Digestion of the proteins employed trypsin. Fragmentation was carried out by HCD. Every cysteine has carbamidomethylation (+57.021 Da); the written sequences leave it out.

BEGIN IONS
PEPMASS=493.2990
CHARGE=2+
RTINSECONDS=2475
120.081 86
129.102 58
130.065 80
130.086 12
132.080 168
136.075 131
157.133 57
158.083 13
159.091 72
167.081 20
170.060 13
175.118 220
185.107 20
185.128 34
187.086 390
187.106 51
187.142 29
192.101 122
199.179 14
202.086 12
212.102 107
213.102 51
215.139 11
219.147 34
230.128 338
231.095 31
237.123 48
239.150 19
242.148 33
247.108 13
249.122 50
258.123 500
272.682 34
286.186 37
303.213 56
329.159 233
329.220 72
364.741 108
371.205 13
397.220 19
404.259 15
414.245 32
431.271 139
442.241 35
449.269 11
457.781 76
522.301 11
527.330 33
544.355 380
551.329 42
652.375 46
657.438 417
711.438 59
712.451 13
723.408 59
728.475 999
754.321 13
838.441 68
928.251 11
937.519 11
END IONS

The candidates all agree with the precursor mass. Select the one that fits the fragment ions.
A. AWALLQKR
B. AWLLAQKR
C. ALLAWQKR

A

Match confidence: secure, 99%
Peaks accounted for: 157.133 -> int. AL-CO, 159.091 -> immonium W, 175.118 -> y1, 185.128 -> int. AL, 230.128 -> a2, 242.148 -> int. LQ, 258.123 -> b2, 272.682 -> y4^2, 286.186 -> y2-NH3, 303.213 -> y2, 329.159 -> b3, 329.220 -> y5^2, 364.741 -> y6^2, 371.205 -> int. WAL, 414.245 -> y3-NH3, 431.271 -> y3, 442.241 -> b4, 449.269 -> y7-NH3^2, 457.781 -> y7^2, 527.330 -> y4-NH3, 544.355 -> y4, 657.438 -> y5, 728.475 -> y6